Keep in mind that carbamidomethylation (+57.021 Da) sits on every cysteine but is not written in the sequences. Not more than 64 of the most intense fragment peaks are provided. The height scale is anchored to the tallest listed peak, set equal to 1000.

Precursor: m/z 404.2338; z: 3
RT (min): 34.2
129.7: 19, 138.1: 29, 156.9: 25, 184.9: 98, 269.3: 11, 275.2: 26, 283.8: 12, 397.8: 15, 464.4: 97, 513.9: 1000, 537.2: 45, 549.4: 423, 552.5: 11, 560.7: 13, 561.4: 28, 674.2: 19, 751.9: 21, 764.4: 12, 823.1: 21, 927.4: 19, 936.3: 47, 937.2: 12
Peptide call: LAVYNIFDKK
Conf.: very strong
Precursor mass error: +3.1 ppm; Intensity explained: 93%; Backbone bonds with an ion: 7 of 9; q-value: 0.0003
Peak labels:
275.2  y2 +KK
138.1  y2++
537.2  y4 +FD
764.4  y6 +NI
927.4  y7 +Y
464.4  y7++
513.9  y8++ +V
549.4  y9++ +A
184.9  b2 +LA
561.4  b5 +VYN
936.3  b8 +IFD
156.9  a2
937.2  b8 M+1

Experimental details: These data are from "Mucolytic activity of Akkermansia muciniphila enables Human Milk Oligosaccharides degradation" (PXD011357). Species of origin: Akkermansia muciniphila ATCC BAA-835. The study asks whether Akkermansia muciniphila can grow on human milk and degrade human milk oligosaccharides using its mucin-degrading enzymes. Label-free proteomics compared cells grown in basal medium with purified mucin (15 h) against cells grown with 10% human milk (48 h), with 4 biological replicates each and each gel lane cut into three slices. The digest was prepared with trypsin. Tandem mass spectra were obtained on LTQ Orbitrap by means of CID fragmentation. Low-resolution MS/MS; allow 0.5 m/z on fragment masses.